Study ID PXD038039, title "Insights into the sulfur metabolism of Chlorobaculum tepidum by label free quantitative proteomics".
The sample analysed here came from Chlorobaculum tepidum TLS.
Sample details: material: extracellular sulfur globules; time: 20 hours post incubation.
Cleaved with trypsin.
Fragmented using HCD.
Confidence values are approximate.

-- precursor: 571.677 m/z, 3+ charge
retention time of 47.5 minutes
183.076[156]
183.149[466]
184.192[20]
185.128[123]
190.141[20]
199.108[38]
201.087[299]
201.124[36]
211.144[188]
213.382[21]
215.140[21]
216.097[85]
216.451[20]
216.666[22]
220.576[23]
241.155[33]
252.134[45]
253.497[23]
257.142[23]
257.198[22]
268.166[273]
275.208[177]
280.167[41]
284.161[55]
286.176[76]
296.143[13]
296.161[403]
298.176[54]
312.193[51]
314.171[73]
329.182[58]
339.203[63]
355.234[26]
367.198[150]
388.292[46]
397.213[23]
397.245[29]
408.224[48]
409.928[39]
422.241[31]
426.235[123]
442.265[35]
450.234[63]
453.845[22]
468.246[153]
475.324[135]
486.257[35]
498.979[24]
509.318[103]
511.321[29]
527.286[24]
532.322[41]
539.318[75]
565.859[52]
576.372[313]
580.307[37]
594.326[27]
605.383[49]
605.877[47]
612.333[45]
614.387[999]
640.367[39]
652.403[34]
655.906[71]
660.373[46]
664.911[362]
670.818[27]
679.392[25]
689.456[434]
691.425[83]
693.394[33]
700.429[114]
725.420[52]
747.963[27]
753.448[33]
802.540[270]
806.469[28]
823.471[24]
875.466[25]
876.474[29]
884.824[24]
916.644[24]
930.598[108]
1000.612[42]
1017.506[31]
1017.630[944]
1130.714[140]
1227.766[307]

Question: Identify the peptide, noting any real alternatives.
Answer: EAIATPISQIITSIKK
P(correct): 0.99

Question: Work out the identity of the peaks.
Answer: {"614.387": "y11²⁺", "1017.630": "y9", "183.149": "int PI-CO", "689.456": "y6", "296.161": "b3-H2O", "664.911": "y12²⁺", "576.372": "y5", "1227.766": "y11", "201.087": "b2", "802.540": "y7", "211.144": "int PI", "275.208": "y2", "183.076": "b2-H2O", "468.246": "b5-H2O", "367.198": "b4-H2O", "1130.714": "y10", "475.324": "y4", "426.235": "int PISQ", "185.128": "int AI", "700.429": "y13²⁺", "930.598": "y8", "509.318": "y9²⁺", "216.097": "int SQ", "691.425": "y13-H2O²⁺", "286.176": "a3", "539.318": "int PISQI", "314.171": "b3", "655.906": "y12-H2O²⁺", "329.182": "int ISQ", "298.176": "int PIS", "565.859": "y10²⁺", "312.193": "int TPI", "605.383": "y11-H2O²⁺", "605.877": "y11-NH3²⁺", "388.292": "y3", "1000.612": "y9-NH3", "280.167": "int PIS-H2O", "199.108": "int TP", "201.124": "int IS", "442.265": "int ISQI", "486.257": "b5", "652.403": "int PISQII", "747.963": "y14-H2O²⁺", "355.234": "int QII", "257.198": "y2-H2O", "215.140": "int IT"}

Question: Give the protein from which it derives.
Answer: Cell shape-determining protein MreB (mreB-1, Q8KEY5), residues 251 to 266.

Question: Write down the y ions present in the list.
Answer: y2, y3, y4, y5, y6, y7, y8, y9, y10, y11, y12 and y13.